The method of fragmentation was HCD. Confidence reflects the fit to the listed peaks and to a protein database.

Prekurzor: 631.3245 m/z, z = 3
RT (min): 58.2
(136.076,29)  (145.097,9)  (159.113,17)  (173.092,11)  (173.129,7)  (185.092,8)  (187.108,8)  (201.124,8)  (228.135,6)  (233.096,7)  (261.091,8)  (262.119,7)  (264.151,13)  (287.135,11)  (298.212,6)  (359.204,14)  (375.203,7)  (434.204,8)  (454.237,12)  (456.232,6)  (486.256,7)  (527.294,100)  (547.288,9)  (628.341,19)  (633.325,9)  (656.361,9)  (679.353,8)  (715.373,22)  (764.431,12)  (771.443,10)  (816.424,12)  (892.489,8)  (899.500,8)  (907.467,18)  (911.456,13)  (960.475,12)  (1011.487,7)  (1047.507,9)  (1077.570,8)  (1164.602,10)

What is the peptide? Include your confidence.
TANFLLNASGSTSTPAPSR
Confidence in the match: 99%
Other candidates: none

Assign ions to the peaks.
{"145.097": "a2", "173.092": "b2", "185.092": "internal PS", "228.135": "internal LN", "262.119": "internal NF", "264.151": "y5^2", "287.135": "b3", "359.204": "y3", "375.203": "internal NFL", "434.204": "b4", "527.294": "y5", "547.288": "b5", "628.341": "y6", "715.373": "y7", "816.424": "y8", "960.475": "y10", "1047.507": "y11"}